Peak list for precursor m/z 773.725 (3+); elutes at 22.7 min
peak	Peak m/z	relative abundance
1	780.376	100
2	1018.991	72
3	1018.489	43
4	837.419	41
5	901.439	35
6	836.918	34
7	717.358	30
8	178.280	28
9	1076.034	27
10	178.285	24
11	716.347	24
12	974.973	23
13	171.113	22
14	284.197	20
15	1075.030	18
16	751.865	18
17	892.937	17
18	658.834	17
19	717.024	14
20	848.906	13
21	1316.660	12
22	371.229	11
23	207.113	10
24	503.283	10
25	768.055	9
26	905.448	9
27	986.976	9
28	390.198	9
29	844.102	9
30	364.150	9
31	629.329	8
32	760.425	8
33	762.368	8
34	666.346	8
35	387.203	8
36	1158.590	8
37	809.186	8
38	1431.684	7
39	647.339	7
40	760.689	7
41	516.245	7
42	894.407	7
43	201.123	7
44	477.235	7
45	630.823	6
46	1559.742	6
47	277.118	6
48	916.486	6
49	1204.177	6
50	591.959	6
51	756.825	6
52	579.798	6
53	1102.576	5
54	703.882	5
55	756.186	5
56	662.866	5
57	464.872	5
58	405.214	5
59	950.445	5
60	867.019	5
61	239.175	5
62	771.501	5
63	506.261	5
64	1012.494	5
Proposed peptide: GILSFELGADGTGGQHLYLNEK
Estimated probability: 99%
Elemental formula: C103H159N27O34; Bonds covered: 14 of 21; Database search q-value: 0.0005; From protein: Beta-ketoacyl-[acyl-carrier-protein] synthase III 1 (fabHA, O34746); Location: 174-195; Organism: Bacillus subtilis; Residues the ladder does not order: G1-I2, G11-T12, G13-Q15, H16-L17, N20-K22
Peak labels: 171.113: b2+; 201.123: internal-LS; 277.118: internal-FE; 284.197: b3+; 364.150: internal-SFE; 371.229: b4+; 390.198: y3+; 477.235: internal-LSFE; 503.283: y4+; 579.798: y10++; 629.329: b6-H2O+; 647.339: b6+; 658.834: y12++; 666.346: y5+; 716.347: y13++; 717.024: y20+++; 717.358: y20+++ 13C; 751.865: y14++; 760.425: b7+; 768.055: parent-NH3+++; 780.376: y15++; 836.918: y16++; 837.419: y16++ 13C; 901.439: y17++; 916.486: y7+; 974.973: y18++; 1018.489: y19++; 1018.991: y19++ 13C; 1075.030: y20++; 1158.590: y10+; 1316.660: y12+; 1431.684: y13+; 1559.742: y15+

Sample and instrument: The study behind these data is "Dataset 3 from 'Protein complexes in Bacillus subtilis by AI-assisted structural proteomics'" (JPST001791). The sample derives from Bacillus subtilis subsp. subtilis str. 168. Cleaved with trypsin. Instrument: Orbitrap Fusion Lumos.